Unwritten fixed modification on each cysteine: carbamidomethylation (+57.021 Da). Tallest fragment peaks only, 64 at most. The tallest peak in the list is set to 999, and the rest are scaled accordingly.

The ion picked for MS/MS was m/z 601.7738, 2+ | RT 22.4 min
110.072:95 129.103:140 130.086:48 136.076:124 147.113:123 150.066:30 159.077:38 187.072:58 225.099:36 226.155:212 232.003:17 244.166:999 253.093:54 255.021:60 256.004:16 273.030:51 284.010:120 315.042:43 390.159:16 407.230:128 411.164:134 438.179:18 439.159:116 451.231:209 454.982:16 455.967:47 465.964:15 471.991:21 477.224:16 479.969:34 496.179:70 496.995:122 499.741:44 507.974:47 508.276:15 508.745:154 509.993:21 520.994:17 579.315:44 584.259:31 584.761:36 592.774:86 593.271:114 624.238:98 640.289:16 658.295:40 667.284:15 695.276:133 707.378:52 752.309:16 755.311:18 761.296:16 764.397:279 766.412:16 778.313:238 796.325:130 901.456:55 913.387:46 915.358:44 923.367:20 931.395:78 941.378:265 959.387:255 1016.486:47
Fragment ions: 244.17 is y2+ | 764.40 is y7+ | 941.38 is b9-H2O+ | 959.39 is b9+ | 778.31 is b8-H2O+ | 226.16 is y2-H2O+ | 451.23 is y8++ | 508.75 is y9++ | 129.10 is y1-H2O+ | 411.16 is a4+ | 695.28 is b7+ | 796.33 is b8+ | 407.23 is y3+ | 136.08 is imm. Y | 147.11 is y1+ | 439.16 is b4+ | 593.27 is p-H2O++ 13C | 624.24 is b6+ | 110.07 is imm. H | 592.77 is p-H2O++ | 931.40 is a9+ | 496.18 is b5+ | 187.07 is b2+ | 901.46 is y8+ | 253.09 is int DH | 707.38 is y6+ | 130.09 is y1-NH3+ | 1016.49 is y9+ | 579.32 is y5+ | 499.74 is y9-H2O++ | 159.08 is a2+ | 225.10 is int DH-CO | 667.28 is a7+ | 508.28 is y4+
Candidate: GEDHGQATYPK, probability 0.99
Mods: none; Elemental formula: C51H75N15O19; Calculated mass: 1201.5364 Da; Protein: Paraneoplastic antigen-like protein 5 (PNMA5, Q96PV4)

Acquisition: Sample source (organism): Homo sapiens. Proteins were proteolysed with trypsin. The spectra were recorded with HCD fragmentation.